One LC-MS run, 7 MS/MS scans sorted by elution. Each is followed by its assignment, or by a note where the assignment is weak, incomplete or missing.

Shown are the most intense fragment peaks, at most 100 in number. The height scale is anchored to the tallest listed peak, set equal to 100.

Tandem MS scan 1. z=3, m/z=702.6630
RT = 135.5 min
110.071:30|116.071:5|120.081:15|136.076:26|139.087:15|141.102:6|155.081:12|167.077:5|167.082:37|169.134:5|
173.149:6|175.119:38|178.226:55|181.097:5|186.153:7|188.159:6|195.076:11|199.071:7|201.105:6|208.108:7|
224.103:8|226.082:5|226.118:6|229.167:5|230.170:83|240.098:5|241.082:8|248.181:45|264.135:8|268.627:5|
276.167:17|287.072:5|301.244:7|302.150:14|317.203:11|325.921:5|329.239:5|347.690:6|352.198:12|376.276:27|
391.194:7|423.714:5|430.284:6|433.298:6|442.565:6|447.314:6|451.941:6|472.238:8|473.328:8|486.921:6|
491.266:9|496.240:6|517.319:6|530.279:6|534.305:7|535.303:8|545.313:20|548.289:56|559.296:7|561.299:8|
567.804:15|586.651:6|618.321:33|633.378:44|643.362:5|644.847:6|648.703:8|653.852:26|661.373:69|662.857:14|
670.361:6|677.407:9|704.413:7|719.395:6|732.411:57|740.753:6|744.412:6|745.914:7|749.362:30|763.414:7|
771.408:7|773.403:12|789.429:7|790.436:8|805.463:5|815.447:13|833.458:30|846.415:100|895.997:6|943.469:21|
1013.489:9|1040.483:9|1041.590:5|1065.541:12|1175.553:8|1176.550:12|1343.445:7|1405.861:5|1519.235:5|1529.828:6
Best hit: (tmt)-SSSGLATYS(ph)PPMGAVSER
Est. probability: 98%
Lower-ranked matches: nothing close
Modifications: a TMT 6/10/11-plex tag on the N-terminus and phosphorylation on S9; Precursor error: -1.5 ppm; Species: Mus musculus; Measured neutral mass: 2104.967 Da; Residues the ladder does not order: Y8-S9, A14-V15, S16-E17
Matched peaks: 175.12 -> y1, 391.19 -> y3, 561.30 -> y5, 618.32 -> y6, 749.36 -> y7, 846.42 -> y8, 423.71 -> y8 2+, 943.47 -> y9, 472.24 -> y9 2+, 317.20 -> b1, 491.27 -> b3, 548.29 -> b4, 661.37 -> b5, 732.41 -> b6, 833.46 -> b7, 1175.55 -> y11-H3PO4, 530.28 -> b4-H2O, 643.36 -> b5-H2O, 815.45 -> b7-H2O, 1065.54 -> b9-H3PO4, 633.38 -> a5, 704.41 -> a6, 805.46 -> a7, 136.08 -> immonium Y, 230.17 -> tag ion, 1176.55 -> y11-H3PO4 isotope

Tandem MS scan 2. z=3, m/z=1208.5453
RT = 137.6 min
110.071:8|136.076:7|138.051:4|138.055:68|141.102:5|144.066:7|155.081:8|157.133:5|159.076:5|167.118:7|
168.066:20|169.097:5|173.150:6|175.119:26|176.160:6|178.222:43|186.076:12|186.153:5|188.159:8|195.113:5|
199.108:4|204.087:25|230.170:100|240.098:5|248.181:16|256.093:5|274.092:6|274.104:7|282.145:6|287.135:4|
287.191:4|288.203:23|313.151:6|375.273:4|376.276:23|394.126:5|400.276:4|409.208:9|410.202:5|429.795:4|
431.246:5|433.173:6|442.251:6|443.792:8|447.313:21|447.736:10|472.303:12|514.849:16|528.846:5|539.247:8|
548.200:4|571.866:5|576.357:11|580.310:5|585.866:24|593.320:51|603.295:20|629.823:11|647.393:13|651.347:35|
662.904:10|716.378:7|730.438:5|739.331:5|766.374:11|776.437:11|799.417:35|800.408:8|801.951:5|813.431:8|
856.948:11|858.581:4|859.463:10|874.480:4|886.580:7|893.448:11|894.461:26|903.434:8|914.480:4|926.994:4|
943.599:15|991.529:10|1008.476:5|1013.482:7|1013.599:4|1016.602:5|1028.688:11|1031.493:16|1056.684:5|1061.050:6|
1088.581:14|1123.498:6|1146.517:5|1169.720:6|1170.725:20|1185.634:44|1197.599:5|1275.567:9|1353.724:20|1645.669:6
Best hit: (tmt)-GLK(tmt)EGINPGYDDYADS(ph)DEDQHDAYLER
Est. probability: 80%
Lower-ranked matches: (tmt)-GLK(tmt)EGINPGYDDY(ph)ADSDEDQHDAYLER, probability 20%
The fragments leave the site open.
Species: Mus musculus; Measured neutral mass: 3622.614 Da
Matched peaks for the leading candidate: 175.12 -> y1, 580.31 -> y4, 651.35 -> y5, 766.37 -> y6, 903.43 -> y7, 1031.49 -> y8, 1146.52 -> y9, 1275.57 -> y10, 287.19 -> b1, 400.28 -> b2, 886.58 -> b4, 443.79 -> b4 2+, 943.60 -> b5, 472.30 -> b5 2+, 1056.68 -> b6, 528.85 -> b6 2+, 1170.73 -> b7, 585.87 -> b7 2+, 662.90 -> b9 2+, 801.95 -> b11 2+, 859.46 -> b12 2+, 287.14 -> y2-NH3, 282.15 -> y4-NH3 2+, 1013.48 -> y8-H2O, 1645.67 -> y14-H3PO4, 858.58 -> a4, 1028.69 -> a6, 394.13 -> int. YDD, 433.17 -> int. PGYD, 548.20 -> int. PGYDD, 110.07 -> immonium H, 136.08 -> immonium Y, 230.17 -> tag ion

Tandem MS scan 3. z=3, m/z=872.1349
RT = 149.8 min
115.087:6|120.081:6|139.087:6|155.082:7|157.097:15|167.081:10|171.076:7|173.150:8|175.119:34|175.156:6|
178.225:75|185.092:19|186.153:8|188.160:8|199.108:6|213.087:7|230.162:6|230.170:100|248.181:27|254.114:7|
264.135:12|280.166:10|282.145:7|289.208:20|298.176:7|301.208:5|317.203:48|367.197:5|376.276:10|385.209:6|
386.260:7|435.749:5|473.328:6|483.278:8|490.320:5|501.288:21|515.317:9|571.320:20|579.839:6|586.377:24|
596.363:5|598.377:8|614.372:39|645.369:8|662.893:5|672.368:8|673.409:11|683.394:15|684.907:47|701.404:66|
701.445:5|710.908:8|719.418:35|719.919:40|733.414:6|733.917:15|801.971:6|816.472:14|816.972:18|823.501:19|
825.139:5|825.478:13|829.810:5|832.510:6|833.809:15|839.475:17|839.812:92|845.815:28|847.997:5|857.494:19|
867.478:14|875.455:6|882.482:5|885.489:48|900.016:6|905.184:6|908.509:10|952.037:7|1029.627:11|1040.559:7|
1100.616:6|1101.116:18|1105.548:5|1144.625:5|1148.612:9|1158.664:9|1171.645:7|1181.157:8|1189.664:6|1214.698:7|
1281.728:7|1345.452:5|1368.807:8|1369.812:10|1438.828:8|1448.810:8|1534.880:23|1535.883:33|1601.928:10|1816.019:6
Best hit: (tmt)-SPSLSPSPPS(ph)PIEK(tmt)TPLGER
Est. probability: 95%
Lower-ranked matches: nothing close
Modifications: a TMT 6/10/11-plex tag on the N-terminus, phosphorylation on S10 and a TMT 6/10/11-plex tag on K14; Precursor error: +0.3 ppm; Species: Mus musculus; Measured neutral mass: 2613.383 Da; Residues the ladder does not order: P2-S3, P6-S7, P8-S10, P11-I12, P16-E19
Matched peaks: 175.12 -> y1, 571.32 -> y5, 672.37 -> y6, 1029.63 -> y7, 515.32 -> y7 2+, 1158.66 -> y8, 579.84 -> y8 2+, 1368.81 -> y10, 684.91 -> y10 2+, 317.20 -> b1, 501.29 -> b3, 614.37 -> b4, 701.40 -> b5, 885.49 -> b7, 719.42 -> y11-H3PO4 2+, 1534.88 -> y12-H3PO4, 816.47 -> y13-H3PO4 2+, 1816.02 -> y15-H3PO4, 908.51 -> y15-H3PO4 2+, 952.04 -> y16-H3PO4 2+, 1100.62 -> y19-H3PO4 2+, 483.28 -> b3-H2O, 596.36 -> b4-H2O, 683.39 -> b5-H2O, 867.48 -> b7-H2O, 1148.61 -> b10-H3PO4, 289.21 -> a1, 386.26 -> a2, 586.38 -> a4, 673.41 -> a5, 857.49 -> a7, 839.48 -> parent-H3PO4 3+, 264.14 -> int. PSP-H2O, 280.17 -> int. PSL-H2O, 282.15 -> int. PSP, 298.18 -> int. PSL, 385.21 -> int. PSLS, 701.45 -> int. IEK(tmt)T, 230.17 -> tag ion, 719.92 -> y11-H3PO4 2+ isotope, 816.97 -> y13-H3PO4 2+ isotope, 1369.81 -> y10 isotope, 1535.88 -> y12-H3PO4 isotope

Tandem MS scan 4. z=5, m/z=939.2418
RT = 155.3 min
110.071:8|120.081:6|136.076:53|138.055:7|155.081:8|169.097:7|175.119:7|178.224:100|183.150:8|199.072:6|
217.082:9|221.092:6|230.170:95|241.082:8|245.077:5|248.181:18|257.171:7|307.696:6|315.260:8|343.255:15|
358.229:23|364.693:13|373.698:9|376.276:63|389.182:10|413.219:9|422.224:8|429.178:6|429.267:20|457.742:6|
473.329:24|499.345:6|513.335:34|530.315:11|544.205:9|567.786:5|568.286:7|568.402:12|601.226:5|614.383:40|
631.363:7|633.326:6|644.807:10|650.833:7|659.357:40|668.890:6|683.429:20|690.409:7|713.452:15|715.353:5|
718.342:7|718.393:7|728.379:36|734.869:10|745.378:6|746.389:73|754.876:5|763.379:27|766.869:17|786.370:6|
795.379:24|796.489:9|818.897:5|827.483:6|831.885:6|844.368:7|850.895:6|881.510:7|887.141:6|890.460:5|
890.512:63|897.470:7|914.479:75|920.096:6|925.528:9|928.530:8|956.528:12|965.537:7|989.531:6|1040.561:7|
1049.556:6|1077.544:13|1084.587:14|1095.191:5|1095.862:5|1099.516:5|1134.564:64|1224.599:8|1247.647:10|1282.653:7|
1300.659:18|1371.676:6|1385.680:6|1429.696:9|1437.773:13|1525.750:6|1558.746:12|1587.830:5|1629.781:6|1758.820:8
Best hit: (tmt)-QATESPAYGIPLK(tmt)DGSEQTDEEAEGPFS(ph)DDEM(ox)VTHK(tmt)
Est. probability: 99%
Lower-ranked matches: nothing close
Modifications: a TMT 6/10/11-plex tag on the N-terminus, a TMT 6/10/11-plex tag on K13, phosphorylation on S28, oxidation on M32 and a TMT 6/10/11-plex tag on K36; Precursor error: +0.2 ppm; Species: Mus musculus; Measured neutral mass: 4691.173 Da; Residues the ladder does not order: P6-A7, P11-D14, G15-E24, G25-D30, E31-M32
Matched peaks: 376.28 -> y1, 513.34 -> y2, 257.17 -> y2 2+, 614.38 -> y3, 307.70 -> y3 2+, 713.45 -> y4, 989.53 -> y6, 844.37 -> y12 2+, 358.23 -> b1, 429.27 -> b2, 530.32 -> b3, 659.36 -> b4, 746.39 -> b5, 914.48 -> b7, 1077.54 -> b8, 1134.56 -> b9, 1247.65 -> b10, 965.54 -> b14 2+, 796.49 -> y5-CH4SO, 925.53 -> y6-CH4SO, 1040.56 -> y7-CH4SO, 644.81 -> y9-H3PO4 2+, 718.34 -> y10-H3PO4 2+, 766.87 -> y11-H3PO4 2+, 795.38 -> y12-H3PO4 2+, 728.38 -> b5-H2O, 956.53 -> b14-H2O 2+, 631.36 -> a4, 718.39 -> a5, 155.08 -> int. GP, 169.10 -> int. PA, 199.07 -> int. ES-H2O, 217.08 -> int. ES, 221.09 -> int. YG, 245.08 -> int. DE, 389.18 -> int. PAYG, 568.40 -> int. PLK(tmt), 683.43 -> int. PLK(tmt)D, 827.48 -> int. PLK(tmt)DGS, 110.07 -> immonium H, 120.08 -> immonium F, 136.08 -> immonium Y, 230.17 -> tag ion

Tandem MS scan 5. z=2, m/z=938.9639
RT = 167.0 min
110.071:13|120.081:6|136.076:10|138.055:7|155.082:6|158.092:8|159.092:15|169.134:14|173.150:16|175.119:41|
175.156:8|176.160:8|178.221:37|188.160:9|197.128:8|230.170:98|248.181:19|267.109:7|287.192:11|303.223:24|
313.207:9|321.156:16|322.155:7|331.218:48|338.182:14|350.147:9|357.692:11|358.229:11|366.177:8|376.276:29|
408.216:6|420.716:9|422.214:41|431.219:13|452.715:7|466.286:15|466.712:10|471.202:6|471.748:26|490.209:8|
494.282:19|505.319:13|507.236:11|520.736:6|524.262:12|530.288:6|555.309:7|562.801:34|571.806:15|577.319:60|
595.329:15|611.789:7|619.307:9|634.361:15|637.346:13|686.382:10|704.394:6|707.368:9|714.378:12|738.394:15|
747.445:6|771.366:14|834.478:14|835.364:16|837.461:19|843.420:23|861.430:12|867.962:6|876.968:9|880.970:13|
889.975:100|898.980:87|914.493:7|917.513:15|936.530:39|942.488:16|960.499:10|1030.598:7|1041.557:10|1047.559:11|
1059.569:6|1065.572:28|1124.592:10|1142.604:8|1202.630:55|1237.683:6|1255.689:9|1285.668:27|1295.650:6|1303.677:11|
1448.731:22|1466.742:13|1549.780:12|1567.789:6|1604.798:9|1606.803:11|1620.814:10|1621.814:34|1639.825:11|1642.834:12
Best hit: (tmt)-TYT(ph)HEVVTLWYR
Est. probability: 98%
Lower-ranked matches: nothing close
Modifications: a TMT 6/10/11-plex tag on the N-terminus and phosphorylation on T3; Precursor error: +0.5 ppm; Measured neutral mass: 1875.913 Da; Residues the ladder does not order: none
Matched peaks: 175.12 -> y1, 338.18 -> y2, 524.26 -> y3, 637.35 -> y4, 738.39 -> y5, 837.46 -> y6, 936.53 -> y7, 1065.57 -> y8, 1202.63 -> y9, 331.22 -> b1, 494.28 -> b2, 520.74 -> b6 2+, 158.09 -> y1-NH3, 321.16 -> y2-NH3, 507.24 -> y3-NH3, 1047.56 -> y8-H2O, 1285.67 -> y10-H3PO4, 1448.73 -> y11-H3PO4, 577.32 -> b3-H3PO4, 714.38 -> b4-H3PO4, 843.42 -> b5-H3PO4, 942.49 -> b6-H3PO4, 471.75 -> b6-H3PO4 2+, 1041.56 -> b7-H3PO4, 1142.60 -> b8-H3PO4, 571.81 -> b8-H3PO4 2+, 611.79 -> b8-H2O 2+, 1255.69 -> b9-H3PO4, 303.22 -> a1, 466.29 -> a2, 889.98 -> parent-H3PO4 2+, 267.11 -> int. HE, 366.18 -> int. HEV, 110.07 -> immonium H, 136.08 -> immonium Y, 159.09 -> immonium W, 230.17 -> tag ion

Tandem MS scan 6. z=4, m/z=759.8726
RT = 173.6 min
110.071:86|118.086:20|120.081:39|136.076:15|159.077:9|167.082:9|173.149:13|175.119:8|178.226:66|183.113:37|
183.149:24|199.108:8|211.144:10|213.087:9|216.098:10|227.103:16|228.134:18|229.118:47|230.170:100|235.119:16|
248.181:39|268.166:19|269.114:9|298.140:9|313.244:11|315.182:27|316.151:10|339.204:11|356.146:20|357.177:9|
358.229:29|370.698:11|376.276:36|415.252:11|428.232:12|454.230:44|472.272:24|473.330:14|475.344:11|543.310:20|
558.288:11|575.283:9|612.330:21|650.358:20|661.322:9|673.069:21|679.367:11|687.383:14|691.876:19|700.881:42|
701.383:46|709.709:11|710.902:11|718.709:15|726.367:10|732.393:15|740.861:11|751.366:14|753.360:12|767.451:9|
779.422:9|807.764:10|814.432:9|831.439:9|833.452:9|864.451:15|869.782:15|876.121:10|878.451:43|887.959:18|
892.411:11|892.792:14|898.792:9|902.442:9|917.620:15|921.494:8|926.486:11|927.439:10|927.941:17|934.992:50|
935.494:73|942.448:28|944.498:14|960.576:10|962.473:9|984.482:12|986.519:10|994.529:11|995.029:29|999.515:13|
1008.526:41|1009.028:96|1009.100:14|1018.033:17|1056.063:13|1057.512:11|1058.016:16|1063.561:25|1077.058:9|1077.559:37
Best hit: (tmt)-QGGAS(ph)QSDK(tmt)TPEELFHPLGADSQV
Est. probability: 95%
Lower-ranked matches: nothing close
Modifications: a TMT 6/10/11-plex tag on the N-terminus, phosphorylation on S5 and a TMT 6/10/11-plex tag on K9; Precursor error: -1.0 ppm; Species: Mus musculus; Measured neutral mass: 3035.461 Da; Residues the ladder does not order: S5-E13, L14-F15, H16-Q23
Matched peaks: 118.09 -> y1, 358.23 -> b1, 415.25 -> b2, 472.27 -> b3, 543.31 -> b4, 927.44 -> b13 2+, 1057.51 -> b15 2+, 228.13 -> y2-H2O, 229.12 -> y2-NH3, 316.15 -> y3-NH3, 612.33 -> b5-H3PO4, 942.45 -> b8-H3PO4, 650.36 -> b9-H3PO4 2+, 700.88 -> b10-H3PO4 2+, 740.86 -> b10-H2O 2+, 878.45 -> b13-H3PO4 2+, 934.99 -> b14-H3PO4 2+, 1008.53 -> b15-H3PO4 2+, 1077.06 -> b16-H3PO4 2+, 268.17 -> int. PLG, 339.20 -> int. PLGA, 356.15 -> int. PEE, 357.18 -> int. LGAD, 454.23 -> int. PLGAD, 753.36 -> int. PEELFH, 110.07 -> immonium H, 120.08 -> immonium F, 230.17 -> tag ion, 701.38 -> b10-H3PO4 2+ isotope, 927.94 -> b13 2+ isotope, 935.49 -> b14-H3PO4 2+ isotope, 1009.03 -> b15-H3PO4 2+ isotope, 1058.02 -> b15 2+ isotope

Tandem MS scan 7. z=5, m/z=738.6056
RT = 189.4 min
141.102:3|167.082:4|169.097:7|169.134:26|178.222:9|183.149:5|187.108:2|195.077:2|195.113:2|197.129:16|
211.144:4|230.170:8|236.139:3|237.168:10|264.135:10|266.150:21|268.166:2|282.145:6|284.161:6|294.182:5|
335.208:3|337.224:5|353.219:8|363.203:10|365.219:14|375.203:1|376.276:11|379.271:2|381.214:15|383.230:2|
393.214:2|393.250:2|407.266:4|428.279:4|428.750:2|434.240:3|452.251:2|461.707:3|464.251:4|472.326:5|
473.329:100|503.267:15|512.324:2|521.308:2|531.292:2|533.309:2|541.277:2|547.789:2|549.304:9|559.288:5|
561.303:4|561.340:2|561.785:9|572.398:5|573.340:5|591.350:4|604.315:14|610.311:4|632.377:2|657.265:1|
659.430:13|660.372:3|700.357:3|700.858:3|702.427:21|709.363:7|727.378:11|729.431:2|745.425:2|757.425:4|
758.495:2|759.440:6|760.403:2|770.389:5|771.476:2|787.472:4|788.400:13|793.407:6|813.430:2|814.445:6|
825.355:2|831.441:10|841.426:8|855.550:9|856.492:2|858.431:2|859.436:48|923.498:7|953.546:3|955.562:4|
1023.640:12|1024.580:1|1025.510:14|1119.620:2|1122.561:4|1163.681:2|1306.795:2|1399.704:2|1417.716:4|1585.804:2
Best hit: (tmt)-SADTPSAPS(ph)PPPTPAPVPVPLPPSVPAPVSVPK(tmt)
Est. probability: 98%
Lower-ranked matches: nothing close
Modifications: a TMT 6/10/11-plex tag on the N-terminus, phosphorylation on S9 and a TMT 6/10/11-plex tag on K33; Precursor error: -0.5 ppm; Species: Mus musculus; Measured neutral mass: 3687.992 Da; Residues the ladder does not order: S1-D3, P5-S6, P8-L21, P23-V25, P26-A27
Matched peaks: 376.28 -> y1, 473.33 -> y2, 237.17 -> y2 2+, 572.40 -> y3, 659.43 -> y4, 758.50 -> y5, 855.55 -> y6, 428.28 -> y6 2+, 1023.64 -> y8, 512.32 -> y8 2+, 1306.80 -> y11, 702.43 -> y12 2+, 503.27 -> b3, 604.32 -> b4, 788.40 -> b6, 859.44 -> b7, 770.39 -> b6-H2O, 841.43 -> b7-H2O, 1025.51 -> b9-H3PO4, 1122.56 -> b10-H3PO4, 1417.72 -> b13-H3PO4, 1585.80 -> b15-H3PO4, 760.40 -> a6, 831.44 -> a7, 141.10 -> int. AP-CO, 169.10 -> int. AP, 169.13 -> int. PV-CO, 183.15 -> int. PL-CO, 187.11 -> int. SV, 195.11 -> int. PP, 197.13 -> int. PV, 211.14 -> int. PL, 264.14 -> int. PPS-H2O, 266.15 -> int. PAP, 268.17 -> int. APV, 282.15 -> int. PPS, 284.16 -> int. PSV, 294.18 -> int. PVP, 365.22 -> int. PAPV, 381.21 -> int. PPSV, 383.23 -> int. PVSV, 393.21 -> int. PPPT, 393.25 -> int. PVPV, 407.27 -> int. PVPL, 452.25 -> int. PSVPA, 464.25 -> int. PPTPA, 549.30 -> int. PPSVPA, 561.30 -> int. PPPTPA, 561.34 -> int. PAPVPV, 591.35 -> int. PLPPSV, 657.27 -> int. PS(ph)PPPT, 230.17 -> tag ion

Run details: In terms of species, the sample is from Mus musculus. Experimental condition: strain: mouse embryonic fibroblasts; material: cells; medium: 25 mM glucose medium; extract: Fe-NTA phosphopeptide enrichment; mixed genotypes: IRE1 knockout and IRE1 knockout with IRE1-HA re-expression. Digestion enzyme: trypsin. Fragment spectra were generated by HCD and measured on Orbitrap Fusion Lumos.